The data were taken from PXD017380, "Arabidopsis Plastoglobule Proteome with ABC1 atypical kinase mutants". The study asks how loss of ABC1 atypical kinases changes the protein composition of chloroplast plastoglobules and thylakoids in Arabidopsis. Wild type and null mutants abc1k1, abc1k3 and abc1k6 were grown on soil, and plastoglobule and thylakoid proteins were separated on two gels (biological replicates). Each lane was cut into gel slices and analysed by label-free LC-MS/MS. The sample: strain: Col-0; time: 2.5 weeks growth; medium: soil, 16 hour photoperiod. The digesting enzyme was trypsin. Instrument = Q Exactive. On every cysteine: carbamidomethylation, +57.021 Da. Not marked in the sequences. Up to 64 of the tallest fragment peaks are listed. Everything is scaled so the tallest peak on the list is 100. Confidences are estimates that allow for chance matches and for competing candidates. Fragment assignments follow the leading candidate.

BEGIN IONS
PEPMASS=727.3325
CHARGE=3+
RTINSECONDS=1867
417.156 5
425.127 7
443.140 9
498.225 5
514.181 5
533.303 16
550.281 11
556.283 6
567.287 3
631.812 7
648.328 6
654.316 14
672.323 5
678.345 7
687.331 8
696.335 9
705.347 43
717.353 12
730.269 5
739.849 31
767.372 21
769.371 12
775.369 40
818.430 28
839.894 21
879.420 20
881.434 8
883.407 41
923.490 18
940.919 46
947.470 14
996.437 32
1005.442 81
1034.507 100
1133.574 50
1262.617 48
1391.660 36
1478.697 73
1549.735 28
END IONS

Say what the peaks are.
648.33 y5
705.35 y6 +G
818.43 y7 +I
947.47 y8 +E
1034.51 y9 +S
1133.57 y10 +V
567.29 y10++
1262.62 y11 +E
631.81 y11++
1391.66 y12 +E
696.34 y12++
1478.70 y13 +S
739.85 y13++
1549.74 y14 +A
775.37 y14++
839.89 y15++ +E
883.41 y16++ +S
940.92 y17++ +D
1005.44 y18++ +E
687.33 y6-H2O
996.44 y18-H2O++

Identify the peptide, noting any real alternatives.
GIEDSEASEEVSEIGDKEEK
Conf.: confident, 99%

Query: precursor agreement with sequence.
Theoretical m/z = 727.3290, thus error = +4.8 ppm.

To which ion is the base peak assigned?
The peak at m/z 1034.507 belongs to y9, i.e. the last 9 residues (SEIGDKEEK), charge 1+.

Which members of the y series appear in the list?
y5, y6, y7, y8, y9, y10, y11, y12, y13, y14, y15, y16, y17 and y18.